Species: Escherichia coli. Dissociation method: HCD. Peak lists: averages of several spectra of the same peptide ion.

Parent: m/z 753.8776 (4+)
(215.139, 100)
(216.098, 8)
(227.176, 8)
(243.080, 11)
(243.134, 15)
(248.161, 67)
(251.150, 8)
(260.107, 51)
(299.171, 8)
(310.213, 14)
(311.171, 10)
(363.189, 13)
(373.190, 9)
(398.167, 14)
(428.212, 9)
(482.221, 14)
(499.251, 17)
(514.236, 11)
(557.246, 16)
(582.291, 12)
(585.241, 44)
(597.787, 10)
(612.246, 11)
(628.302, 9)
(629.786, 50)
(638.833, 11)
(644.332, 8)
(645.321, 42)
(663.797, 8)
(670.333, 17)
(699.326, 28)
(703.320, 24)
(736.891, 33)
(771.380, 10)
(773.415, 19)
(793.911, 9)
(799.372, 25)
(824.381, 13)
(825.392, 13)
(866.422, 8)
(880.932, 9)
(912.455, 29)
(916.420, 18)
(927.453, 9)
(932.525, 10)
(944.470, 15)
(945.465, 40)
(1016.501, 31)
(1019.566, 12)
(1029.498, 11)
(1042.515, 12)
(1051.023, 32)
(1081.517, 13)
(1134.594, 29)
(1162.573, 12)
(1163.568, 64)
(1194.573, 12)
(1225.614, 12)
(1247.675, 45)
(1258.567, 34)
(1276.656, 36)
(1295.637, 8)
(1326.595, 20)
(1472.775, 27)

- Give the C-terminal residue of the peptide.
  K = lysine.

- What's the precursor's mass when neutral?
  Applying (m/z − 1.00728) × 4 yields 3011.481 Da.

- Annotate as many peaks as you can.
  248.161 y2+; 363.189 y3+; 645.321 y6+; 773.415 y7+; 945.465 y9+; 1016.501 y10+; 1163.568 y11+; 582.291 y11++; 1276.656 y12+; 638.833 y12++; 1472.775 y14+; 736.891 y14++; 793.911 y15++; 1051.023 y20++; 215.139 b2+; 799.372 b7+; 912.455 b8+; 1295.637 b12+; 927.453 y9-H2O+; 1042.515 y20-NH3++; 771.380 a7+; 216.098 internal TN; 251.150 internal HI; 310.213 internal PVI; 311.171 internal NPV; 398.167 internal PGQN[Deamidated]

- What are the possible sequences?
  TLADNFHIPATNMNPVIFAGDKPGQN[Deamidated]TK
Probability: 0.99

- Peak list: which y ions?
  y2, y3, y6, y7, y9, y10, y11, y12, y14, y15 and y20.

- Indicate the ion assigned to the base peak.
  The peak at m/z 215.139 is assigned to b2+, which represents the first 2 residues (TL), charge 1+.

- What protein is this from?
  Class B acid phosphatase (aphA, P0AE22), residues 150 to 177.